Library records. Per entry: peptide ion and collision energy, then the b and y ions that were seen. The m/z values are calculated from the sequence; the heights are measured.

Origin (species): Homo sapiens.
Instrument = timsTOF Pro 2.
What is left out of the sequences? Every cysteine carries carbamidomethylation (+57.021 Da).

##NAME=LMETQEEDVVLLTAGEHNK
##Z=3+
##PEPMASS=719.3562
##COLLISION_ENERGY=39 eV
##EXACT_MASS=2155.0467
n	Ion m/z	int	annotation
1	261.1557	15	y2
2	374.1744	30	b3
3	398.2146	23	y3
4	435.2274	35	y8++
5	475.2221	3	b4
6	491.7694	28	y9++
7	527.2573	29	y4
8	584.2787	66	y5
9	590.8379	16	y11++
10	603.2807	25	b5
11	648.3513	25	y12++
12	655.3158	87	y6
13	732.3232	26	b6
14	756.3635	62	y7
15	777.3939	34	y14++
16	841.4232	27	y15++
17	869.4476	32	y8
18	891.9471	29	y16++
19	948.4564	16	b17++
20	956.4683	26	y17++
21	976.3928	30	b8
22	982.5316	100	y9
23	1005.4778	3	b18++
24	1075.4612	21	b9
25	1081.6000	21	y10
26	1174.5297	18	b10
27	1180.6685	17	y11
28	1295.6954	35	y12
29	1553.7805	7	y14
END

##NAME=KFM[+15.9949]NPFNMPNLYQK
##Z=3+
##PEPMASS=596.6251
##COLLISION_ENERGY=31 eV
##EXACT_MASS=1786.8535
n	Ion m/z	int	annotation
1	275.1714	27	y2
2	317.6545	20	b5++
3	381.7109	34	y6++
4	391.1887	25	b6++
5	423.2061	24	b3
6	438.2347	21	y3
7	448.2102	28	b7++
8	513.7304	62	b8++
9	537.2490	100	b4
10	551.3188	23	y4
11	619.2783	23	b10++
12	626.3132	30	y10++
13	634.3018	27	b5
14	665.3617	32	y5
15	762.4145	66	y6
16	781.3702	19	b6
17	821.3812	30	b13++
18	893.4550	26	y7
19	895.4131	50	b7
20	1007.4979	36	y8
21	1026.4536	17	b8
22	1154.5663	15	y9
END

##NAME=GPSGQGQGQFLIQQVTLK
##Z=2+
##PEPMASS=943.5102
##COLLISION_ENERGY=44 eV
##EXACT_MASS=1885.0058
n	Ion m/z	int	annotation
1	361.2445	71	y3
2	427.1936	86	b5
3	460.3130	60	y4
4	588.3715	100	y5
5	612.2736	60	b7
6	669.2951	61	b8
7	716.4301	27	y6
8	797.3536	51	b9
9	829.5142	66	y7
10	942.5983	34	y8
11	944.4221	49	b10
12	1057.5061	16	b11
13	1089.6666	36	y9
14	1170.5902	34	b12
15	1217.7252	7	y10
16	1274.7467	35	y11
17	1402.8053	6	y12
18	1459.8268	23	y13
19	1525.7758	27	b15
END

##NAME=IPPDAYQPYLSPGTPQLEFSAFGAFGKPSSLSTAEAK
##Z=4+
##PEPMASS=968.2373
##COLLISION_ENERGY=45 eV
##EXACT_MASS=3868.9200
n	Ion m/z	int	annotation
1	347.1925	100	y3
2	494.2609	39	b5
3	519.2773	60	y5
4	606.3093	43	y6
5	657.3243	27	b6
6	661.8512	48	y13++
7	785.3828	66	b7
8	799.4147	66	y16++
9	806.4254	47	y8
10	882.4356	48	b8
11	893.4575	6	y9
12	951.9835	50	y19++
13	990.5102	60	y10
14	1016.5048	49	y20++
15	1045.4989	24	b9
16	1118.6052	35	y11
17	1137.0760	55	y22++
18	1158.5830	26	b10
19	1185.6024	46	y23++
20	1236.1262	26	y24++
21	1245.6150	23	b11
22	1264.6370	39	y25++
23	1313.1635	33	y26++
24	1356.6794	37	y27++
25	1500.7369	15	b14
END